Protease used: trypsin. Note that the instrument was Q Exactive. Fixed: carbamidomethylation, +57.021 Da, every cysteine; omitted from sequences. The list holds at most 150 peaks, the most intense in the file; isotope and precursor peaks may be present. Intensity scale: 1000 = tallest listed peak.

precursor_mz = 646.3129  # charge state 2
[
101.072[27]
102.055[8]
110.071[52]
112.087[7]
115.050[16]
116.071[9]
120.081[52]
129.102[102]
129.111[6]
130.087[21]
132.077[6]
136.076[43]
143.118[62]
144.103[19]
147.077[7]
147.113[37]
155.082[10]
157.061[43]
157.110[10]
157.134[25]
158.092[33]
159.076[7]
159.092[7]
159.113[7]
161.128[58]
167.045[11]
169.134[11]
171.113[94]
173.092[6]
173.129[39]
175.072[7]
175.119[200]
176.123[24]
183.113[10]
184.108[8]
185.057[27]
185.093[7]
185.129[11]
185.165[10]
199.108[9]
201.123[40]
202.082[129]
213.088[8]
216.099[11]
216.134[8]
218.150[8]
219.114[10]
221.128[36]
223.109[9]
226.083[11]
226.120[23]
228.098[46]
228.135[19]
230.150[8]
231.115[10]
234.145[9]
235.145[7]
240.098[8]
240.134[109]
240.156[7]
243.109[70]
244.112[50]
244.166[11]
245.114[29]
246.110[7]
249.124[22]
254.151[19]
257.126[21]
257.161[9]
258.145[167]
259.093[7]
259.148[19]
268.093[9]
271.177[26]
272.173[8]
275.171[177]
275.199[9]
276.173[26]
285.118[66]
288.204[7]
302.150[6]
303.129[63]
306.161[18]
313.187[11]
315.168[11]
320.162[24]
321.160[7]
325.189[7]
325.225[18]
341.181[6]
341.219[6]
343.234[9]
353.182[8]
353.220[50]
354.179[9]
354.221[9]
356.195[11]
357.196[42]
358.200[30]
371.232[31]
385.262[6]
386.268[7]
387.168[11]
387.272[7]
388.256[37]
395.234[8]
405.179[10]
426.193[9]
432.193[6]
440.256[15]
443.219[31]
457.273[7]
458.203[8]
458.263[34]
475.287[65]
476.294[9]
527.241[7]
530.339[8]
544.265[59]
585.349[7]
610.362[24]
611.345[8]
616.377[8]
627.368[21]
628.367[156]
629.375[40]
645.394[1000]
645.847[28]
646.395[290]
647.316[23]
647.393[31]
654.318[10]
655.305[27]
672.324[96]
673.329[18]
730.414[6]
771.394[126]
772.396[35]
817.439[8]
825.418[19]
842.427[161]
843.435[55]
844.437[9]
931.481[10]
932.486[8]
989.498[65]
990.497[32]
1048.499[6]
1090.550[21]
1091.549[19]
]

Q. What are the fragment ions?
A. 101.072 imm Q, 110.071 imm H, 112.087 imm R-NH3, 120.081 imm F, 157.110 y1-H2O, 158.092 y1-NH3, 175.119 y1, 176.123 y1 M+1, 185.057 b2-NH3, 202.082 b2, 285.118 b3-H2O, 302.150 int(TFA-H2O), 303.129 b3, 306.161 y2, 320.162 int(TFA), 426.193 y3-NH3, 432.193 b4-H2O, 443.219 y3, 527.241 y4-NH3, 544.265 y4, 654.318 y5-H2O, 655.305 y5-NH3, 672.324 y5, 673.329 y5 M+1, 771.394 y6, 772.396 y6 M+1, 842.427 y7, 843.435 y7 M+1, 844.437 y7 M+2, 989.498 y8, 990.497 y8 M+1, 1090.550 y9, 1091.549 y9 M+1

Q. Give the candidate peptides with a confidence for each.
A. SNTFAVQTHMR
Chance of being right: 0.99

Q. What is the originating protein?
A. C2H2 finger domain-containing protein (NCU04022, Q1K608), residues 297 to 307.